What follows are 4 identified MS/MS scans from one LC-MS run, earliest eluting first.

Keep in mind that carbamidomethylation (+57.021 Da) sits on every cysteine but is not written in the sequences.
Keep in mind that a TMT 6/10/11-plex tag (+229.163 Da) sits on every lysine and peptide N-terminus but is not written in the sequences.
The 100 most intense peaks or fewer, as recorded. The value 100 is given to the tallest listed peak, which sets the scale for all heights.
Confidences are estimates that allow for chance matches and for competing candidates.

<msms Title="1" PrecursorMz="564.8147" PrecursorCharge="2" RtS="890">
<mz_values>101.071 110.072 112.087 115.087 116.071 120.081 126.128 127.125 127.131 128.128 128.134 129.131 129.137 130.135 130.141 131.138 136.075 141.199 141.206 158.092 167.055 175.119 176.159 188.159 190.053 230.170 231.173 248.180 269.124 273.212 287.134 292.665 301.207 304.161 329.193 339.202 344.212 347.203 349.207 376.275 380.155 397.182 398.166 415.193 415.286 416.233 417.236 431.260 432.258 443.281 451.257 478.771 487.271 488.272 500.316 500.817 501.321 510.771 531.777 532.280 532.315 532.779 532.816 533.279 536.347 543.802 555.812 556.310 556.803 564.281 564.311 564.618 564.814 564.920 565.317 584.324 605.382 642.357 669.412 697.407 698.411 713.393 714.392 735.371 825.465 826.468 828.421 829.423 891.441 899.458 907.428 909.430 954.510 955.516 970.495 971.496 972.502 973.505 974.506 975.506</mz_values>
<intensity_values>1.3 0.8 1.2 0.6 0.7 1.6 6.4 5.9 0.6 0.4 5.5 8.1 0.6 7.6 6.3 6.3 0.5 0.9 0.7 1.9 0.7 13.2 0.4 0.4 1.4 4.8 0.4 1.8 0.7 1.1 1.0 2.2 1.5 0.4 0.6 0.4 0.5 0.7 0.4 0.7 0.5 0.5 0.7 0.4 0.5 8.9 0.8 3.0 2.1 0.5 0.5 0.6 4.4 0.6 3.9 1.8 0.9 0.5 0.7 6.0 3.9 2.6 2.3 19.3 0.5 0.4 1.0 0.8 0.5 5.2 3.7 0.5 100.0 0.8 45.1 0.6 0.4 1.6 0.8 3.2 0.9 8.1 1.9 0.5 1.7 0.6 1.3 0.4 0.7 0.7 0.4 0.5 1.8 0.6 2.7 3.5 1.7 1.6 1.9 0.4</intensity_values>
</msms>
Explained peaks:
175.119 → y1+ +R
304.161 → y2+ +E
642.357 → y5+ +PLQ
713.393 → y6+ +A
828.421 → y7+ +D
301.207 → b1+ +A
416.233 → b2+ +D
487.271 → b3+ +A
584.324 → b4+ +P
697.407 → b5+ +L
825.465 → b6+ +Q
954.510 → b7+ +E
158.092 → y1-NH3+
287.134 → y2-NH3+
415.193 → y3-NH3+
273.212 → a1+
669.412 → a5+
555.812 → precursor-H2O++
564.814 → precursor++
339.202 → internal PLQ
101.071 → Imm-Q
112.087 → Imm-R-NH3
230.170 → intact tag
126.128 → reporter ion
127.125 → reporter ion
127.131 → reporter ion
128.128 → reporter ion
128.134 → reporter ion
129.131 → reporter ion
129.137 → reporter ion
130.135 → reporter ion
130.141 → reporter ion
131.138 → reporter ion
231.173 → intact tag M+1
417.236 → b2+ M+1
488.272 → b3+ M+1
556.310 → precursor-H2O++ M+1
565.317 → precursor++ M+1
698.411 → b5+ M+1
714.392 → y6+ M+1
826.468 → b6+ M+1
829.423 → y7+ M+1
955.516 → b7+ M+1
Sequences that fit:
* ADAPLQER (confidence 99%)
Chemical formula: C45[13C]4H82N13[15N]O16
Monoisotopic mass: 1127.6138 Da
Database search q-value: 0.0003
Precursor neutral mass: 1127.615 Da

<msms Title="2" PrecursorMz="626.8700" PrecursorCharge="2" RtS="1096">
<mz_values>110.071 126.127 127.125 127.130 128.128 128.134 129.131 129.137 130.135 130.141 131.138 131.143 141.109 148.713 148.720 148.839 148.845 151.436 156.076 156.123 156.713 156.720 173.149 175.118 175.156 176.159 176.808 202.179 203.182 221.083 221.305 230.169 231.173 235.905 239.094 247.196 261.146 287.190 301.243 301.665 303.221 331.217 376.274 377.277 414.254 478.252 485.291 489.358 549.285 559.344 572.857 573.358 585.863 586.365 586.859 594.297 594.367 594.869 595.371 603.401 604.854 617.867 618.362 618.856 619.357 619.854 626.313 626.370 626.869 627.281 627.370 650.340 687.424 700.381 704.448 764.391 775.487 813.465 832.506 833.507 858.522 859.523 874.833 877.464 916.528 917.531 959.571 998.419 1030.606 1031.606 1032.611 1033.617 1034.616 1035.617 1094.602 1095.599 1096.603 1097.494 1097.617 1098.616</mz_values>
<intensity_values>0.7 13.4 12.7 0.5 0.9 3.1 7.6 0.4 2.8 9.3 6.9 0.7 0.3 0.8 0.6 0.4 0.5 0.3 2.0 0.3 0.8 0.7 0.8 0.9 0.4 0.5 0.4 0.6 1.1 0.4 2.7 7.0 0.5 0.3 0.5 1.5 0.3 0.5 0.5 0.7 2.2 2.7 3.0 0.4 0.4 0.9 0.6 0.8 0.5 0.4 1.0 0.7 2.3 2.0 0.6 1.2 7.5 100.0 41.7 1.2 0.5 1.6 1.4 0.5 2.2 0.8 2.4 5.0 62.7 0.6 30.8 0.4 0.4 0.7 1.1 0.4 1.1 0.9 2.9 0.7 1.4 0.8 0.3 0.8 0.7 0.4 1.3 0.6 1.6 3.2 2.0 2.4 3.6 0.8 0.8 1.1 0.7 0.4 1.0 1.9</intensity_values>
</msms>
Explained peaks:
376.274 → y1+ +K
489.358 → y2+ +L
603.401 → y3+ +N
704.448 → y4+ +T
775.487 → y5+ +A
331.217 → b1+ +T
478.252 → b2+ +M[Oxidation]
549.285 → b3+ +A
650.340 → b4+ +T
877.464 → b6+ +NL
687.424 → y4-NH3+
858.522 → y6-CH4SO+
414.254 → b2-CH4SO+
485.291 → b3-CH4SO+
700.381 → b5-CH4SO+
813.465 → b6-CH4SO+
303.221 → a1+
594.869 → precursor-CH4SO++
617.867 → precursor-H2O++
626.869 → precursor++
230.169 → intact tag
126.127 → reporter ion
127.125 → reporter ion
127.130 → reporter ion
128.128 → reporter ion
128.134 → reporter ion
129.131 → reporter ion
129.137 → reporter ion
130.135 → reporter ion
130.141 → reporter ion
131.138 → reporter ion
131.143 → reporter ion
231.173 → intact tag M+1
377.277 → y1+ M+1
595.371 → precursor-CH4SO++ M+1
618.362 → precursor-H2O++ M+1
627.370 → precursor++ M+1
859.523 → y6-CH4SO+ M+1
Sequences that fit:
* TM[Oxidation]ATNLK (confidence 90%)
Chemical formula: C48[13C]8H99N11[15N]2O16S
Monoisotopic mass: 1251.7263 Da
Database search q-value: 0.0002
Precursor neutral mass: 1251.725 Da

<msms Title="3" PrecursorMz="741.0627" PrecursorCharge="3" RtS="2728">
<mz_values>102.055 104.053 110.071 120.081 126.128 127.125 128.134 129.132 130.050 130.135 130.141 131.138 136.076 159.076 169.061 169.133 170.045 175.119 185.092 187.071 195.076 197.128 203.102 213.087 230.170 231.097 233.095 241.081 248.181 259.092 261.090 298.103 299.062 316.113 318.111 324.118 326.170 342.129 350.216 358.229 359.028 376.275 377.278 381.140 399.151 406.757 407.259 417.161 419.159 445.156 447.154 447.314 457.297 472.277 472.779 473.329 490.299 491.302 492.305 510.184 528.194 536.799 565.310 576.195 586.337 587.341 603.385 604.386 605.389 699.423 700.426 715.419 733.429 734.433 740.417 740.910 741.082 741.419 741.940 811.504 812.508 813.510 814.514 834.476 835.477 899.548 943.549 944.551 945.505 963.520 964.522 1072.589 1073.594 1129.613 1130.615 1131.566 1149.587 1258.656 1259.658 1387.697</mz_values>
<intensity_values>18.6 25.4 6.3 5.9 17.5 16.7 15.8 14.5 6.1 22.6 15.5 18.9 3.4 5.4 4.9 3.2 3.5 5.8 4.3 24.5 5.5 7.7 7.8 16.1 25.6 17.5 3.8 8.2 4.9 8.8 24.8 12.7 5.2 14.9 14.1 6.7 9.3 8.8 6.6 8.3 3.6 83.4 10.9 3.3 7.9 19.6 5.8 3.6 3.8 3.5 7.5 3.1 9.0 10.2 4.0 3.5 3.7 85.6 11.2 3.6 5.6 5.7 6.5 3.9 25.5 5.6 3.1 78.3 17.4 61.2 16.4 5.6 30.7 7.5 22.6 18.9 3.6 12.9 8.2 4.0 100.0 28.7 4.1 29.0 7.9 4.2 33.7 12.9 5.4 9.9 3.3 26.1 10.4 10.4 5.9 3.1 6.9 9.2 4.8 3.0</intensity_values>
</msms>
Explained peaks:
376.275 → y1+ +K
491.302 → y2+ +D
604.386 → y3+ +L
733.429 → y4+ +E
834.476 → y5+ +T
963.520 → y6+ +E
1149.587 → y8+ +GE
358.229 → b1+ +Q
457.297 → b2+ +V
586.337 → b3+ +E
699.423 → b4+ +L
812.508 → b5+ +I
943.549 → b6+ +M
1072.589 → b7+ +E
1129.613 → b8+ +G
1258.656 → b9+ +E
1387.697 → b10+ +E
715.419 → y4-H2O+
945.505 → y6-H2O+
1131.566 → y8-H2O+
159.076 → internal EG-CO
169.061 → internal EG-H2O
187.071 → internal EG
203.102 → internal ET-CO
213.087 → internal ET-H2O
231.097 → internal ET
233.095 → internal ME-CO
241.081 → internal EE-H2O
259.092 → internal EE
261.090 → internal ME
298.103 → internal EGE-H2O
316.113 → internal EGE
318.111 → internal MEG
417.161 → internal GEET
445.156 → internal EGEE
447.154 → internal MEGE
102.055 → Imm-E
104.053 → Imm-M
230.170 → intact tag
126.128 → reporter ion
127.125 → reporter ion
128.134 → reporter ion
129.132 → reporter ion
130.135 → reporter ion
130.141 → reporter ion
131.138 → reporter ion
377.278 → y1+ M+1
492.305 → y2+ M+1
587.341 → b3+ M+1
605.389 → y3+ M+1
700.426 → b4+ M+1
734.433 → y4+ M+1
813.510 → b5+ M+1
814.514 → b5+ M+2
835.477 → y5+ M+1
944.551 → b6+ M+1
964.522 → y6+ M+1
1073.594 → b7+ M+1
1130.615 → b8+ M+1
1259.658 → b9+ M+1
Sequences that fit:
* QVELIMEGEETELDK (confidence 99%)
Chemical formula: C90[13C]8H163N19[15N]2O34S
Monoisotopic mass: 2220.1601 Da
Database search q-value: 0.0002
Precursor neutral mass: 2220.166 Da

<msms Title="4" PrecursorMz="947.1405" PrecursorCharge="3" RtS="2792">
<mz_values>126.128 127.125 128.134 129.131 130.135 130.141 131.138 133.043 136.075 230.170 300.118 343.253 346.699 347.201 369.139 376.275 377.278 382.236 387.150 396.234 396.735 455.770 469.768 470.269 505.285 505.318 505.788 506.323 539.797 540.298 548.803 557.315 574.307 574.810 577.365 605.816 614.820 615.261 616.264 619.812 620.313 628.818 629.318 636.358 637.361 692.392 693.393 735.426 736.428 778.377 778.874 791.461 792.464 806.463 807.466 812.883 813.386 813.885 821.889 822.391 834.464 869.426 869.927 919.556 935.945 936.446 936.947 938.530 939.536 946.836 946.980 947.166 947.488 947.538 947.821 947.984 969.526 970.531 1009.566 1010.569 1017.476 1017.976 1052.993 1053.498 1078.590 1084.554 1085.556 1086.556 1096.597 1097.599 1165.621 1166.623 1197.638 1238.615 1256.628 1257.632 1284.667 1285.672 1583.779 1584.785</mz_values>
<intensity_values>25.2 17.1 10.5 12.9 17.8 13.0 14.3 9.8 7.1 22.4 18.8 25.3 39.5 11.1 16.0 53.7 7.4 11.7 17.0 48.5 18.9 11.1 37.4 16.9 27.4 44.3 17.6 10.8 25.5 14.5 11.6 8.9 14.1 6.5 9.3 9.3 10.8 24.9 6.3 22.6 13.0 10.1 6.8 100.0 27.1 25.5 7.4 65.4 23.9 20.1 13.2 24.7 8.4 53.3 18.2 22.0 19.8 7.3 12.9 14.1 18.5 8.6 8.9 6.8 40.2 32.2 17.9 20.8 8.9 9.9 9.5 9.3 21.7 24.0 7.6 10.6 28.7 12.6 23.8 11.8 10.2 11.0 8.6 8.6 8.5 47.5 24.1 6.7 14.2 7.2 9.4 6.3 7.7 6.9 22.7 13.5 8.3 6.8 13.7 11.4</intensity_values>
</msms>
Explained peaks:
376.275 → y1+ +K
505.318 → y2+ +E
636.358 → y3+ +M
735.426 → y4+ +V
806.463 → y5+ +A
969.526 → y6+ +Y
1084.554 → y7+ +D
1197.638 → y8+ +I
1284.667 → y9+ +S
1583.779 → y12+ +PSD
343.253 → b1+ +L
577.365 → b3+ +PH
692.392 → b4+ +D
346.699 → b4++
791.461 → b5+ +V
396.234 → b5++
938.530 → b6+ +F
469.768 → b6++
1009.566 → b7+ +A
505.285 → b7++
1096.597 → b8+ +S
548.803 → b8++
1256.628 → b9+ +C
628.818 → b9++
778.377 → b12++ +PSD
821.889 → b13++ +S
935.945 → b15++ +ID
1017.476 → b16++ +Y
1052.993 → b17++ +A
1078.590 → b8-H2O+
539.797 → b8-H2O++
1238.615 → b9-H2O+
619.812 → b9-H2O++
812.883 → b13-H2O++
869.426 → b14-H2O++
300.118 → internal PSD
387.150 → internal PSDS
615.261 → internal PSDSID
133.043 → Imm-C(cam)
136.075 → Imm-Y
230.170 → intact tag
126.128 → reporter ion
127.125 → reporter ion
128.134 → reporter ion
129.131 → reporter ion
130.135 → reporter ion
130.141 → reporter ion
131.138 → reporter ion
347.201 → b4++ M+1
377.278 → y1+ M+1
396.735 → b5++ M+1
470.269 → b6++ M+1
505.788 → b7++ M+1
506.323 → y2+ M+1
540.298 → b8-H2O++ M+1
616.264 → internal PSDSID M+1
620.313 → b9-H2O++ M+1
629.318 → b9++ M+1
637.361 → y3+ M+1
693.393 → b4+ M+1
736.428 → y4+ M+1
778.874 → b12++ M+1
792.464 → b5+ M+1
807.466 → y5+ M+1
813.386 → b13-H2O++ M+1
813.885 → b13-H2O++ M+2
822.391 → b13++ M+1
869.927 → b14-H2O++ M+1
936.446 → b15++ M+1
936.947 → b15++ M+2
939.536 → b6+ M+1
970.531 → y6+ M+1
1010.569 → b7+ M+1
1017.976 → b16++ M+1
1053.498 → b17++ M+1
1085.556 → y7+ M+1
1086.556 → y7+ M+2
1097.599 → b8+ M+1
1257.632 → b9+ M+1
1285.672 → y9+ M+1
1584.785 → y12+ M+1
Sequences that fit:
* LPHDVFASCPSDSIDYAVMEK (confidence 99%)
Chemical formula: C120[13C]8H197N27[15N]2O39S2
Monoisotopic mass: 2838.3974 Da
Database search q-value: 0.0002
Precursor neutral mass: 2838.400 Da

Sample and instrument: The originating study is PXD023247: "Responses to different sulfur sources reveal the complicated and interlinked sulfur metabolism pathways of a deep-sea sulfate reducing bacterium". The biological material was derived from Oceanidesulfovibrio marinus. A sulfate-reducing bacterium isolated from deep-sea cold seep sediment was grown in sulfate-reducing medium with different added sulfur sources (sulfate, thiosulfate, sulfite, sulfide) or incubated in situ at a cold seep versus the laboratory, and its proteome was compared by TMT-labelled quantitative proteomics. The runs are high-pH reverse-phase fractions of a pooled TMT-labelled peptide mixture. Proteolysis was carried out with trypsin. The peptide ions were fragmented by HCD; the mass spectrometer was Q Exactive Plus.